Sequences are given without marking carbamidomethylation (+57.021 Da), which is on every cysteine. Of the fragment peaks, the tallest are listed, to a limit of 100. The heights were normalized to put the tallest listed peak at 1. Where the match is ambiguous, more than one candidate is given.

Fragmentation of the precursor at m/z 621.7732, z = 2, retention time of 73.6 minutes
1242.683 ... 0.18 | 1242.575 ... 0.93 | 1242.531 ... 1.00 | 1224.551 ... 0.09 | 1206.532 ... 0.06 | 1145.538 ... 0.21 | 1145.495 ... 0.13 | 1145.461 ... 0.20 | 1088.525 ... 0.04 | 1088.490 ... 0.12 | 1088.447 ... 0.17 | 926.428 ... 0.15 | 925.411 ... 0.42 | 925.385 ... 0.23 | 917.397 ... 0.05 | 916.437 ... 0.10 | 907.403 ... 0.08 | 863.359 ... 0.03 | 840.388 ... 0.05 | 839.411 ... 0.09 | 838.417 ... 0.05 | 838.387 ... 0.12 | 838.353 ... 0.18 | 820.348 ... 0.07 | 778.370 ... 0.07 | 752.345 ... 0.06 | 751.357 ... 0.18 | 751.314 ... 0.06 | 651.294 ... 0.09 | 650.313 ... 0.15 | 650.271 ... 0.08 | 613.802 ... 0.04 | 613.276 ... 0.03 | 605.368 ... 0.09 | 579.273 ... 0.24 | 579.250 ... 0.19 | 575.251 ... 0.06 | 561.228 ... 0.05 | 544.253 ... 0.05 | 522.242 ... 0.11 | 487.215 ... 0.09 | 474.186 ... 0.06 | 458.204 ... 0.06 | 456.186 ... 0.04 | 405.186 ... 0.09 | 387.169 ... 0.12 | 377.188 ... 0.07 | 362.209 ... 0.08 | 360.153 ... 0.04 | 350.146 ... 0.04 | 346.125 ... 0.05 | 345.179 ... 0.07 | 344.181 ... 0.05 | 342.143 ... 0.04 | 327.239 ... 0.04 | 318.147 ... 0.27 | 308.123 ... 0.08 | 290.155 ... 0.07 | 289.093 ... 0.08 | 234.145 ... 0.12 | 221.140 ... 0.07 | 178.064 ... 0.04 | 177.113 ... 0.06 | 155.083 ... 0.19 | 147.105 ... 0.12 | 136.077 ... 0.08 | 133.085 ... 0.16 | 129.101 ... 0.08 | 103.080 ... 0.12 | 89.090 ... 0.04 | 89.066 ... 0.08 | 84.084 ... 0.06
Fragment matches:
- y9, 925.411
- b3, 318.147
- b2, 155.083
- y5, 579.250
- y7, 751.357
- y10, 1088.447
- y11, 1145.495
- y2, 234.145
- b4-H2O, 387.169
- y8, 838.387
- y4, 522.242
- b4, 405.186
- y9-H2O, 907.403
- y3, 362.209
- imm Y, 136.077
- a3, 290.155
- y3-NH3, 345.179
- y8-H2O, 820.348
- b6-H2O, 575.251
- precursor-NH3++, 613.276
Proposed peptide: PGYSSTAGCQSK (0.99)
Modified residues: only the fixed ones; Molecular formula: C50H79N15O20S; Intensity explained: 30%; Protein: Citrate synthase (gltA, P56062); Location: 44-55; Organism: Helicobacter pylori; Neutral mass: 1241.532 Da; Termini: one end was not made by the enzyme

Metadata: Sample details: organism: Helicobacter pylori. Digestion protease: trypsin.